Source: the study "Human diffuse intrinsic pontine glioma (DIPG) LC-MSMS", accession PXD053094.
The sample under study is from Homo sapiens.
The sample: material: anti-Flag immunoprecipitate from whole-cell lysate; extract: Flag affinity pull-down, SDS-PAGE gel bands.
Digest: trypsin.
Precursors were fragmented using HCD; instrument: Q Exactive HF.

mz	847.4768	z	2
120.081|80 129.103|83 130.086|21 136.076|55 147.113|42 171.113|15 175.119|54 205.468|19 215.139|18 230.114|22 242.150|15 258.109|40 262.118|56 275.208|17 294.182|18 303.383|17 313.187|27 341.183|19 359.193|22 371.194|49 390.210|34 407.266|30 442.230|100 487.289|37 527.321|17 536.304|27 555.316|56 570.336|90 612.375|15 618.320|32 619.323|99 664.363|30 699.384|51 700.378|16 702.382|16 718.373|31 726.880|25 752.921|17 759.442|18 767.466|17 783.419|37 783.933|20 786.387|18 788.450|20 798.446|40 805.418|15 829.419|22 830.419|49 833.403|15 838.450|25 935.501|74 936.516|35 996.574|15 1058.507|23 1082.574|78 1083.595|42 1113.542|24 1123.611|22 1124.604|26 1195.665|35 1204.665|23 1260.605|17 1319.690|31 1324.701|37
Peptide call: KIQELFHVEPGLQR
Certainty: 0.99
Mods: none
Formula: C77H124N22O21
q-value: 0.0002
Species: Homo sapiens
Order taken from the database: P10-Q13
Ions assigned: 175.119 = y_1 | 570.336 = y_5 | 699.384 = y_6 | 798.446 = y_7 | 935.501 = y_8 | 1082.574 = y_9 | 1195.665 = y_10 | 1324.701 = y_11 | 726.880 = y_12^2+ | 783.419 = y_13^2+ | 612.375 = b_5 | 759.442 = b_6 | 1124.604 = b_9 | 718.373 = y_12-NH3^2+ | 371.194 = internal IQE | 120.081 = immonium F